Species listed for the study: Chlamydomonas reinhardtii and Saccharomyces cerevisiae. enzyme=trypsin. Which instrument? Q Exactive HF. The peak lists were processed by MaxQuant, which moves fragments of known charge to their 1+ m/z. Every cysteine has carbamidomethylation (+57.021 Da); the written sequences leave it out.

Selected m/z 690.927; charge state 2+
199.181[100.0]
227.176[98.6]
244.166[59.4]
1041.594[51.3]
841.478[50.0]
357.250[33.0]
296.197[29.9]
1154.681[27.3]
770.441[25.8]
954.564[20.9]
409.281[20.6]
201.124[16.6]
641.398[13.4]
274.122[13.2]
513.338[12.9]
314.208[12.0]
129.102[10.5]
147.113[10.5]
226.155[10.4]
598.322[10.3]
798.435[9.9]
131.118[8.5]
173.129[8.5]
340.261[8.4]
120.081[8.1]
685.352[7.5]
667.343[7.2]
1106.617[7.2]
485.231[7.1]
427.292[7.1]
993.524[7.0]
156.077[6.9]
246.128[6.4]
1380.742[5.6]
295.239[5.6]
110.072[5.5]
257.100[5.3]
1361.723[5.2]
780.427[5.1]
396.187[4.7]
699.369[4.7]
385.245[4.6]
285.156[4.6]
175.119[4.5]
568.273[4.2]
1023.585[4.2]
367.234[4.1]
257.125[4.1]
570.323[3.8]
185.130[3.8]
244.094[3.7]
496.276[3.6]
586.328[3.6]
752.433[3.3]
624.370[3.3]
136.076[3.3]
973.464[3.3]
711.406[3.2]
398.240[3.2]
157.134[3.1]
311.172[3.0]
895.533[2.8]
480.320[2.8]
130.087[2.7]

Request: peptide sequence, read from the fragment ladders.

Precursor record: m/z 690.927 | charge 2+ | neutral mass 1379.839 Da.

Here is the y series, read from the C-terminus and starting from water plus a proton (19.018):
y1 147.113: +128.095 = K
y2 244.166: +97.053 = P
y3 357.250: +113.084 = L/I
y? 513.338: +156.088 = maybe R, or G + V; order not shown
y? 641.398: +128.060 = Q
y? 770.441: +129.043 = E
y? 841.478: +71.037 = A
y? 954.564: +113.086 = L/I
y? 1041.594: +87.030 = S
y? 1154.681: +113.087 = L/I
Step from the last y ion to MH+: 226.17 = a gap consistent with L/I + L/I

Reading the b ions from the N-terminus, with a proton (1.007) as the start:
b2 227.176: +226.169 = a gap consistent with L/I + L/I
b3 340.261: +113.085 = L/I
b4 427.292: +87.031 = S

These singly charged ions give only part of the sequence: <gap 226.169>LSLAEQ<gap 156.088>LPK. Read L as L or I.

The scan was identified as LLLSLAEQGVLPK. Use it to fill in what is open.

- LL: calculated 226.168, observed 226.169
- GV: calculated 156.090, observed 156.088
Whole peptide: calculated 1379.839 Da, measured 1379.839.

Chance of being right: 0.99
Labelled peaks: 129.102 -> y1-H2O, 130.087 -> y1-NH3, 147.113 -> y1, 157.134 -> int. LA-CO, 173.129 -> int. LS-CO, 185.130 -> int. LA, 199.181 -> a2, 201.124 -> int. LS, 226.155 -> y2-H2O, 227.176 -> b2, 244.166 -> y2, 285.156 -> int. QGV, 296.197 -> int. LLS-H2O, 314.208 -> int. LLS, 340.261 -> b3, 357.250 -> y3, 367.234 -> int. GVLP, 385.245 -> int. LSLA, 398.240 -> int. QGVL, 409.281 -> b4-H2O, 427.292 -> b4, 513.338 -> y5, 624.370 -> y6-NH3, 641.398 -> y6, 752.433 -> y7-H2O, 770.441 -> y7, 841.478 -> y8, 954.564 -> y9, 1023.585 -> y10-H2O, 1041.594 -> y10, 1154.681 -> y11